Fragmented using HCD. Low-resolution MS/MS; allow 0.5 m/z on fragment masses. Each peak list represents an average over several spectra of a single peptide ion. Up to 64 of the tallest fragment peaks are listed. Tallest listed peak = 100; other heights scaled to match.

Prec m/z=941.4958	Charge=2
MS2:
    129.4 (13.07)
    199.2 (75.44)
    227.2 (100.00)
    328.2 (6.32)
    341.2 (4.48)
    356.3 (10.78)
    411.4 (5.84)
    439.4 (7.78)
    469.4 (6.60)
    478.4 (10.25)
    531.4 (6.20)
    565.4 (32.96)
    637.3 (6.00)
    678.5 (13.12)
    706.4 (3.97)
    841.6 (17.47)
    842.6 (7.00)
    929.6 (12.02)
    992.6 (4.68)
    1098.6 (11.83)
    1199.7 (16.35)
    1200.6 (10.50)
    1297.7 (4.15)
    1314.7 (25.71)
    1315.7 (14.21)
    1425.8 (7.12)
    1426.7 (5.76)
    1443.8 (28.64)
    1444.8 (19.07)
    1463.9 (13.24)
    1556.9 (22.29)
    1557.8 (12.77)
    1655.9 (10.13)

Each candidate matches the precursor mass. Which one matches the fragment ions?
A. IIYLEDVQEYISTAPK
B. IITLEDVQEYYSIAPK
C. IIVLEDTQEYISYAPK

The answer is C.

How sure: 99%
What each peak is: 199.2 is a2, 227.2 is b2, 411.4 is a4, 439.4 is b4, 478.4 is y4, 565.4 is y5, 678.5 is y6, 841.6 is y7, 842.6 is y7 isotope, 1098.6 is y9, 1199.7 is y10, 1200.6 is y10 isotope, 1297.7 is y11-NH3, 1314.7 is y11, 1315.7 is y11 isotope, 1425.8 is y12-H2O, 1443.8 is y12, 1444.8 is y12 isotope, 1556.9 is y13, 1557.8 is y13 isotope, 1655.9 is y14